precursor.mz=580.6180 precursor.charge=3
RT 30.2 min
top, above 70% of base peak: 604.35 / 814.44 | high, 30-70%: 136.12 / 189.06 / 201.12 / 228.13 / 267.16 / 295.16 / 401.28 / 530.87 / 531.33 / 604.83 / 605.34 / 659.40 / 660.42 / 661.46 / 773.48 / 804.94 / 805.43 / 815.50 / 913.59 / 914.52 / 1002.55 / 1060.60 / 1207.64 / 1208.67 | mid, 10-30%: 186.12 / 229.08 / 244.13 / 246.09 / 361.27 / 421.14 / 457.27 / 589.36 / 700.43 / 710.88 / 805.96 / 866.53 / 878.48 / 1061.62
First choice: MGMNVFFVNGNKPER - secure, 99%
PTMs: none; Theoretical neutral mass: 1738.8283 Da; Matched intensity: 48%; Bonds covered: 9 of 14; Protein: Isopentenyl phosphate kinase (Nmar_0314, A9A426); Taxon: Nitrosopumilus maritimus; Neutral mass: 1738.832 Da
Explained peaks: 189.06 (b2), 201.12 (y3^2), 401.28 (y3), 457.27 (y8^2), 530.87 (y9^2), 604.35 (y10^2), 700.43 (y6), 710.88 (y12^2), 804.94 (y14^2), 814.44 (y7), 815.50 (y7 isotope), 913.59 (y8), 914.52 (y8 isotope), 1060.60 (y9), 1061.62 (y9 isotope), 1207.64 (y10), 1208.67 (y10 isotope)

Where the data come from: The sample comes from Nitrosopumilus maritimus SCM1. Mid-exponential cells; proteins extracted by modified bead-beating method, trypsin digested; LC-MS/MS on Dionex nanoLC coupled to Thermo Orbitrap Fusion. The digest was prepared with trypsin. Tandem mass spectra were obtained on Orbitrap Fusion. Low-resolution MS/MS; allow 0.5 m/z on fragment masses.